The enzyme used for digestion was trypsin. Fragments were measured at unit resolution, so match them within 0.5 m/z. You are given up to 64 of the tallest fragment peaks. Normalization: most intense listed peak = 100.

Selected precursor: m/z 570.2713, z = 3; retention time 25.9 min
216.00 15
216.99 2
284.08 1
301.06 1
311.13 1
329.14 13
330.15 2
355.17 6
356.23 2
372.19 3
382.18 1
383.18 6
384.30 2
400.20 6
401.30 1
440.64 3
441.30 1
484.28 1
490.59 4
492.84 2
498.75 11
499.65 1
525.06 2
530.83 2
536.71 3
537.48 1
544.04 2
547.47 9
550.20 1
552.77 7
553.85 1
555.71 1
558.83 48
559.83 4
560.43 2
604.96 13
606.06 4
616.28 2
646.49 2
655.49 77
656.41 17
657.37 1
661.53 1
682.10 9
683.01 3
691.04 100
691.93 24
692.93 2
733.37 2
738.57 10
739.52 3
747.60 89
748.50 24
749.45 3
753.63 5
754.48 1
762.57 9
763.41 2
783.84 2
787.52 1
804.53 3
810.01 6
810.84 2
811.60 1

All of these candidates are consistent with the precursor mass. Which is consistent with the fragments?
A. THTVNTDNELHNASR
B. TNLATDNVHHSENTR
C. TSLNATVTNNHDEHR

Candidate B: TNLATDNVHHSENTR.

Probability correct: 99%
Assignments: 216.00 (b2), 329.14 (b3), 383.18 (b4-NH3), 384.30 (b4-NH3 M+1), 400.20 (b4), 401.30 (b4 M+1), 498.75 (y13^3+), 547.47 (y9^2+), 604.96 (y10^2+), 655.49 (y11^2+), 682.10 (y12-H2O^2+ or y12-NH3^2+), 691.04 (y12^2+), 738.57 (y13-H2O^2+), 747.60 (y13^2+), 804.53 (y14^2+)